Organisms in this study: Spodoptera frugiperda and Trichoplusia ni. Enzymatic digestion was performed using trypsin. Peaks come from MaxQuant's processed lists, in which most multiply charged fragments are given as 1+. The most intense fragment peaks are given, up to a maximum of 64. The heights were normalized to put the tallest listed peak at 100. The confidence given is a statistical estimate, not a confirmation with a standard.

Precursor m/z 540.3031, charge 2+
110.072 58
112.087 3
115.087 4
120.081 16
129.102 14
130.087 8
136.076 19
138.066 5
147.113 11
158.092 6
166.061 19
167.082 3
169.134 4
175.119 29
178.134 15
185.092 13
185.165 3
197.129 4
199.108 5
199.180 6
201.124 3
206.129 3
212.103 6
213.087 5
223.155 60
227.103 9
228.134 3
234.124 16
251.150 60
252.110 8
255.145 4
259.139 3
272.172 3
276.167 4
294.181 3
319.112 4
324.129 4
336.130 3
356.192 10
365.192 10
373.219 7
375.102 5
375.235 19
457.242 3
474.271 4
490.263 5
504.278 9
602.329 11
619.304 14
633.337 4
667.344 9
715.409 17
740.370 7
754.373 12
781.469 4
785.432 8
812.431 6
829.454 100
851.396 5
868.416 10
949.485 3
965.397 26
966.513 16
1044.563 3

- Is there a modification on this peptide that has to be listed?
  No, there is none to report.

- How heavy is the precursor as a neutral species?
  In daltons, 1078.592, from (m/z − 1.00728) × 2.

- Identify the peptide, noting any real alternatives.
  1. HIPVPYTPR 0.99

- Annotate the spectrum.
  829.45 -> y7; 223.16 -> a2; 251.15 -> b2; 110.07 -> H immonium; 175.12 -> y1; 136.08 -> Y immonium; 356.19 -> y3-NH3; 373.22 -> y3; 158.09 -> y1-NH3; 812.43 -> y7-NH3; 199.11 -> TP internal; 633.34 -> y5; 197.13 -> PV internal; 255.15 -> y2-NH3; 169.13 -> PV-CO internal; 272.17 -> y2; 457.24 -> PVPY internal; 112.09 -> R-NH3 immonium; 294.18 -> PVP internal

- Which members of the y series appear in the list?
  y1, y2, y3, y5 and y7.

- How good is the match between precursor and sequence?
  Error -0.7 ppm vs. calculated m/z 540.3035.

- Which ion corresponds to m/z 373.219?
  The m/z 373.219 peak is y3, meaning the last 3 residues (TPR), charge 1+.

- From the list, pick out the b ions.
  b2.